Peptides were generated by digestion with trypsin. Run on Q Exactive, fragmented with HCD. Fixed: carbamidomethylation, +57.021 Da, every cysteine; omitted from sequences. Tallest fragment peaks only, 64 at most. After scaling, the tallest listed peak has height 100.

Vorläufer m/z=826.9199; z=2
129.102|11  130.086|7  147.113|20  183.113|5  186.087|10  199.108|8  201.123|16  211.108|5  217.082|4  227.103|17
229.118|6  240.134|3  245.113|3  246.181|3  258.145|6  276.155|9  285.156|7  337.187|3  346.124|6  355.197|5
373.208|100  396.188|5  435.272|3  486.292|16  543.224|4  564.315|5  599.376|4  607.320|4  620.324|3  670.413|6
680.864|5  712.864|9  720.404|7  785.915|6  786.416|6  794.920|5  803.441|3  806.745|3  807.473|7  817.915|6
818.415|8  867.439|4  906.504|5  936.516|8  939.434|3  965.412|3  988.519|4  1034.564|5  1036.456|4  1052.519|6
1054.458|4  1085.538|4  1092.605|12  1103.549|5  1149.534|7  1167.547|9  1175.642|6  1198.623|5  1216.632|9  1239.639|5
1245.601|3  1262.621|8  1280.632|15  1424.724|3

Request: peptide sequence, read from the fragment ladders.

With m/z 826.9199 and charge 2+, the precursor has a neutral mass of 1651.825 Da.

y series, C-terminal end first, starting from the mass of water plus a proton (19.018):
y1 147.113: +128.095 = K
y2 276.155: +129.042 = E
y3 373.208: +97.053 = P
y4 486.292: +113.084 = L/I
y5 599.376: +113.084 = L/I
y6 670.413: +71.037 = A
y7 807.473: +137.060 = H
y8 936.516: +129.043 = E
y 1092.605: +156.089 = a gap (could be R, or G + V, in either order)
y 1239.639: +147.034 = M(+15.99)
y 1424.724: +185.085 = a gap (could be A + N, or G + Q, in either order)
Last y ion to MH+: 228.11 = a gap (could be D + L/I, or E + V, or M + P, in either order)

Beginning at a proton (1.007), read the b ions from the N-terminus:
b2 229.118: +228.111 = a gap (could be D + L/I, or E + V, or M + P, in either order)
b 1054.458: +825.340 = a gap, not read here
b 1167.547: +113.089 = L/I
b 1280.632: +113.085 = L/I
Last b -> MH+ - H2O (whole peptide): 354.19 = a gap, not read here

Result: [228.111][185.085]M(+15.99)[156.089]EHALLPEK, incomplete where a mass is shown. Mass does not tell L from I, so L stands for either.

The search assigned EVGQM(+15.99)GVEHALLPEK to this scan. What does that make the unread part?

- EV: calculated 228.111, observed 228.111
- GQ: calculated 185.080, observed 185.085
- GV: calculated 156.090, observed 156.089
The peptide's calculated mass is 1651.824 Da.

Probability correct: 99%
Labelled peaks: {"y1": 147.113, "y2": 276.155, "y3": 373.208, "y4": 486.292, "y5": 599.376, "y6": 670.413, "y7": 807.473, "y8": 936.516, "y10": 1092.605, "y11": 1239.639, "y11++": 620.324, "y13": 1424.724, "y13++": 712.864, "b2": 229.118, "b10": 1054.458, "b11": 1167.547, "b12": 1280.632, "y1-H2O": 129.102, "y1-NH3": 130.086, "y3-H2O": 355.197, "y11-CH4SO": 1175.642, "y13-CH4SO++": 680.864, "b2-H2O": 211.108, "b4-H2O": 396.188, "b5-H2O": 543.224, "b9-H2O": 965.412, "b10-H2O": 1036.456, "b11-CH4SO": 1103.549, "b11-H2O": 1149.534, "b12-CH4SO": 1216.632, "b12-H2O": 1262.621, "a2": 201.123, "a3": 258.145, "p-CH4SO++": 794.920, "p-H2O++": 817.915, "int(GQ)": 186.087, "int(PE-CO)": 199.108, "int(PE)": 227.103, "int(VGQ)": 285.156, "int(HALL)": 435.272, "p-H2O++ M+1": 818.415}